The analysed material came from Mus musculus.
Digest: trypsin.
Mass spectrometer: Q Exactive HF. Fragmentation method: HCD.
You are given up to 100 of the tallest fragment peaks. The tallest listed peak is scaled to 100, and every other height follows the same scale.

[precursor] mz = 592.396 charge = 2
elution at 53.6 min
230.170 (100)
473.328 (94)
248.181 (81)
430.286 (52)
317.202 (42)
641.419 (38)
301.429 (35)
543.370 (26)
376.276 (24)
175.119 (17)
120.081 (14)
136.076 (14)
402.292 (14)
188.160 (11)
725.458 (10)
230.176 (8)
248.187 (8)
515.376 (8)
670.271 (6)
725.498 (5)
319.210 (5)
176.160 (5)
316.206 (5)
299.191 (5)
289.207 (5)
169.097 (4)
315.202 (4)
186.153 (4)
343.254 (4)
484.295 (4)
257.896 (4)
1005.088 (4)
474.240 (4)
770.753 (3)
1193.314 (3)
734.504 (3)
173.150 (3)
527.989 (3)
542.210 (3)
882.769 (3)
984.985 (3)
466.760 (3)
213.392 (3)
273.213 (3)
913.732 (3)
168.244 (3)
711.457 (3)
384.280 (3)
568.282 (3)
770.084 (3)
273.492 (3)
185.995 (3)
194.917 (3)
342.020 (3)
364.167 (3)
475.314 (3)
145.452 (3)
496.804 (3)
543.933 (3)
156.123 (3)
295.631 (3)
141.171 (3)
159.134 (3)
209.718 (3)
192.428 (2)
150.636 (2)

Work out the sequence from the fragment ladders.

The precursor appears at m/z 592.396 with charge 2+; its neutral mass is 1182.777 Da.

Start at 19.018 (water plus a proton) and follow the y series from the C-terminus:
y1 376.276: +357.258 = K(+229.16)
y2 473.328: +97.052 = P
y4 641.419: +168.091 = a gap that fits A + P (order open)
How far from the last y ion to MH+? 542.37 = an unread stretch

Here is the b series, read from the N-terminus and starting from a proton (1.007):
b1 317.202: +316.195 = S with the terminal +229.16
b2 430.286: +113.084 = L/I
b3 543.370: +113.084 = L/I
b5 711.457: +168.087 = a gap that fits A + P (order open)
The whole peptide (MH+ - H2O) lies 454.32 above the last b ion, matching a gap that fits K(+229.16) + P (order open)

What the steps support is [TMT6plex]-SLL(168.087 Da)PK[TMT6plex]; they leave the rest open. Mass does not tell L from I, so L stands for either.

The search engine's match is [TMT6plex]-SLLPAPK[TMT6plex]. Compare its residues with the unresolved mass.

- PA: calculated 168.090, observed 168.087
Its calculated mass is 1182.774 Da, and the precursor gives 1182.777.

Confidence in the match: probable, 85%
Annotated peaks:
169.097: internal-PA
230.170: whole tag
289.207: a1
317.202: b1
376.276: y1
402.292: a2
430.286: b2
473.328: y2
515.376: a3
543.370: b3
641.419: y4
711.457: b5